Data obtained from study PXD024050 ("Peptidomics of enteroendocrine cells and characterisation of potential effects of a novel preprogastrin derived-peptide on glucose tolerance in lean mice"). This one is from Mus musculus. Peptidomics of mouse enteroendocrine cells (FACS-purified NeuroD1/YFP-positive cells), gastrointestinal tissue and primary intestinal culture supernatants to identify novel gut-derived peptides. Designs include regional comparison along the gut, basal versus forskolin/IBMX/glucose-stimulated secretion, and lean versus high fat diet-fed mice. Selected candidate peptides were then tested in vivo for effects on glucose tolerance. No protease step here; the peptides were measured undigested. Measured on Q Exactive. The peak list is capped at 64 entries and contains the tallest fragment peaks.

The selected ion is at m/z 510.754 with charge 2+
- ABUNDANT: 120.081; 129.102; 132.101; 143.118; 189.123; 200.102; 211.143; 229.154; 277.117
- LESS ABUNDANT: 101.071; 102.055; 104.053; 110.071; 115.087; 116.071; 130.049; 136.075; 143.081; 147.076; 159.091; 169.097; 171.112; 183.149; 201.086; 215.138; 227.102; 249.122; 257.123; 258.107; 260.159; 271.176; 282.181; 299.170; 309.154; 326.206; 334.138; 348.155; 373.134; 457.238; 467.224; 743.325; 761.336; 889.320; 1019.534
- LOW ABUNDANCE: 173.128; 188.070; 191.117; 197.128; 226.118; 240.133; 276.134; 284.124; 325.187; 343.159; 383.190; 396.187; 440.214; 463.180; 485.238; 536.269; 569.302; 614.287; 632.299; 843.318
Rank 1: AAGVGEFEAGI
Reliability: 99%
Mods: none | Calculated mass: 1019.4924 Da | Backbone bonds with an ion: 8 of 10 | Order taken from the database: G5-E6
What each peak is:
- imm. E, 102.055
- a2, 115.087
- imm. F, 120.081
- y1, 132.101
- b2, 143.081
- y2-18, 171.112
- y2, 189.123
- b3, 200.102
- internal EAG, 258.107
- y3, 260.159
- a4, 271.176
- b4, 299.170
- internal GEF, 334.138
- internal GVGE, 343.159
- internal FEA, 348.155
- a6, 457.238
- internal GEFE, 463.180
- b6-18, 467.224
- b6, 485.238
- y5, 536.269
- b7-18, 614.287
- b7, 632.299
- b8, 761.336